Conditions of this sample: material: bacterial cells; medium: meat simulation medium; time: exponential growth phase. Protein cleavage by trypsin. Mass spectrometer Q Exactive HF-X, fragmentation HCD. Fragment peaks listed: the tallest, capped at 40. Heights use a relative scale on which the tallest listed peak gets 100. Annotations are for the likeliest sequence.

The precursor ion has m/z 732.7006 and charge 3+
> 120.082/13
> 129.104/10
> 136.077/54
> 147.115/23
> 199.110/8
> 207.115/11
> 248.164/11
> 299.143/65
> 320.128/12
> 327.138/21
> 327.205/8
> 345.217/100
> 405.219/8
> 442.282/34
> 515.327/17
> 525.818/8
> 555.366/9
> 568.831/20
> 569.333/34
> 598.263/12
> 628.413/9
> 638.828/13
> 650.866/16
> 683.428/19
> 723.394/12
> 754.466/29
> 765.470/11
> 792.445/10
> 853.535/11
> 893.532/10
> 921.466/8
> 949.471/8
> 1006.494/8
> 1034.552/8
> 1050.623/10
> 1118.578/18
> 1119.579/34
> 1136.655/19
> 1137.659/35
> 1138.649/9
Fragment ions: [(442.282, "y4"), (555.366, "y5 +I"), (683.428, "y6 +Q"), (754.466, "y7 +A"), (853.535, "y8 +V"), (199.110, "b2 +TP"), (598.263, "b11^2")]
Sequences that fit:
* TPEMHADNLEGM[+15.9949]VAQIPGIR via the M+1 peak 0.90
Modifications: oxidation on M12
Theoretical neutral mass: 2194.0511 Da
Share of listed intensity explained: 16%